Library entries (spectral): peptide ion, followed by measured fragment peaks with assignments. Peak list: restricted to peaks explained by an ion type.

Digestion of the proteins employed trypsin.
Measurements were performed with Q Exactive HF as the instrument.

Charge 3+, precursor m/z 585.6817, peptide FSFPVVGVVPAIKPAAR
[
120.080; 100.0 [immonium F],
129.102; 17.0 [int(VG-CO)],
141.101; 4.3 [int(PA-CO)],
157.096; 3.9 [int(VG)],
158.092; 4.1 [y1-NH3],
169.097; 8.8 [int(PA)],
169.133; 40.7 [int(PV-CO)],
175.118; 40.4 [y1],
197.128; 33.7 [int(PV)],
207.112; 10.7 [a2],
217.097; 7.6 [b2-H2O],
235.107; 10.1 [b2],
245.127; 5.6 [int(FP)],
256.165; 18.8 [int(VVG)],
282.181; 5.1 [int(PAI)],
296.196; 7.7 [int(PVV)],
344.195; 3.6 [int(FPV)],
353.218; 12.7 [int(PVVG)],
355.234; 9.7 [int(VVGV)],
364.165; 5.7 [b3-H2O],
412.260; 40.1 [y8++],
414.246; 20.0 [y4],
452.287; 16.7 [int(PVVGV)],
461.794; 5.6 [y9++],
539.836; 7.1 [y11++],
542.342; 8.6 [y5],
551.356; 5.9 [int(PVVGVV)],
589.379; 9.2 [y12++],
638.904; 3.6 [y13++],
655.418; 4.1 [y6],
687.436; 3.8 [y14++],
726.467; 4.5 [y7],
823.511; 79.6 [y8],
922.574; 15.6 [y9],
1078.670; 14.6 [y11],
1177.738; 9.4 [y12]
]
Conf.: firm

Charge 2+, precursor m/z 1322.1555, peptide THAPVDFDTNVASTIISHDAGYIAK
[
110.071; 6.1 [immonium H],
169.097; 6.1 [int(AP)],
218.149; 6.2 [y2],
239.113; 77.0 [b2],
292.140; 11.5 [b3-H2O],
310.150; 100.0 [b3],
312.155; 11.9 [int(PVD)],
331.233; 5.9 [y3],
383.193; 8.6 [int(APVD)],
494.300; 4.7 [y4],
506.271; 9.0 [b5],
551.318; 10.1 [y5],
574.250; 13.0 [int(PVDFD)],
621.298; 19.0 [b6],
622.362; 21.1 [y6],
737.380; 15.2 [y7],
768.367; 6.8 [b7],
857.415; 4.4 [y8-NH3],
874.439; 13.6 [y8],
883.392; 14.3 [b8],
961.471; 32.4 [y9],
1074.558; 17.1 [y10],
1098.479; 8.1 [b10],
1157.049; 10.5 [b22++],
1158.577; 6.0 [y22-H2O++],
1167.585; 19.9 [y22++],
1187.643; 7.5 [y11],
1197.543; 10.5 [b11],
1203.107; 10.3 [y23++],
1203.605; 16.7 [y23++ 13C],
1213.584; 5.1 [b23++],
1268.587; 8.7 [b12],
1288.692; 7.8 [y12],
1313.144; 5.8 [p-H2O++],
1313.646; 11.8 [p-NH3++],
1375.719; 16.5 [y13],
1446.756; 22.0 [y14],
1545.811; 6.8 [y15],
1682.851; 5.3 [b16],
1760.919; 9.4 [y17]
]
Conf.: firm

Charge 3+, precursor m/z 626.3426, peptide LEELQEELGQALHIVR
[
102.055; 4.2 [immonium E],
110.071; 100.0 [immonium H],
175.118; 9.1 [y1],
215.138; 15.1 [a2],
243.133; 13.4 [b2],
274.187; 2.8 [y2],
372.171; 6.1 [b3],
387.269; 3.6 [y3],
447.268; 2.5 [y8++],
524.332; 5.8 [y4],
637.409; 3.5 [y5],
687.876; 2.8 [y12-H2O++],
688.371; 3.7 [y12-NH3++],
708.444; 6.9 [y6],
836.491; 4.3 [y7],
843.424; 5.8 [b15-NH3++],
853.406; 5.0 [b7-H2O],
893.523; 10.9 [y8],
1006.606; 4.7 [y9],
1135.644; 3.4 [y10],
1264.683; 3.3 [y11]
]
Conf.: firm

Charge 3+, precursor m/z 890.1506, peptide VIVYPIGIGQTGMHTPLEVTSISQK
[
110.071; 4.2 [immonium H],
129.102; 8.1 [y1-H2O],
136.075; 13.6 [immonium Y],
147.112; 7.2 [y1],
183.149; 16.9 [int(PI-CO)],
185.164; 57.2 [a2],
211.144; 6.4 [int(PI)],
213.159; 100.0 [b2],
235.143; 11.1 [int(VY-CO)],
258.144; 4.1 [y2-NH3],
263.138; 8.9 [int(VY)],
268.164; 9.8 [int(PIG)],
312.227; 47.7 [b3],
362.202; 20.7 [y3],
376.224; 6.2 [int(IVY)],
381.250; 4.8 [int(PIGI)],
447.295; 4.4 [a4],
475.288; 7.9 [b4],
562.319; 7.5 [y5],
663.364; 7.8 [y6],
762.429; 7.2 [y7],
873.450; 26.4 [y8-H2O],
907.464; 12.6 [y17++],
983.496; 4.4 [y19-H2O++],
984.006; 7.9 [y19-NH3++],
992.503; 28.6 [y19++],
994.523; 5.9 [b19-H2O++],
1049.046; 5.1 [y20++],
1049.544; 7.2 [y20++ 13C],
1088.576; 5.2 [b21-H2O++],
1089.083; 10.2 [b21-H2O++ 13C],
1097.573; 41.0 [b21++],
1101.609; 26.2 [y10],
1179.123; 9.6 [y22++],
1202.647; 7.4 [y11],
1228.635; 4.7 [y23++],
1339.712; 6.9 [y12]
]
Conf.: firm

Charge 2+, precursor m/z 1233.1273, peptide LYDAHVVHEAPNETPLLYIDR
[
110.071; 17.9 [immonium H],
175.117; 42.7 [y1],
209.103; 9.8 [int(AH)],
237.133; 6.5 [int(HV)],
308.170; 5.5 [int(AHV)],
407.236; 5.5 [int(AHVV)],
423.198; 9.2 [int(DAHV)],
437.209; 5.6 [int(VHEA)],
566.286; 10.8 [y4],
572.279; 42.7 [a5],
600.277; 79.7 [b5],
679.378; 5.8 [y5],
699.342; 100.0 [b6],
770.410; 6.8 [a7],
798.409; 57.9 [b7],
889.503; 19.2 [y7],
907.469; 10.8 [a8],
935.471; 27.6 [b8],
990.548; 12.2 [y8],
1002.003; 9.3 [y17++],
1037.528; 26.2 [y18++],
1064.507; 48.4 [b9],
1095.037; 6.6 [y19++],
1095.548; 11.4 [y19++ 13C],
1135.546; 36.4 [b10],
1224.116; 6.8 [p-H2O++],
1224.599; 20.3 [p-NH3++],
1330.692; 77.2 [y11],
1401.726; 59.0 [y12],
1530.771; 37.5 [y13],
1667.834; 60.1 [y14],
1766.911; 47.3 [y15],
1768.830; 5.3 [b16-H2O],
1865.978; 10.1 [y16]
]
Conf.: firm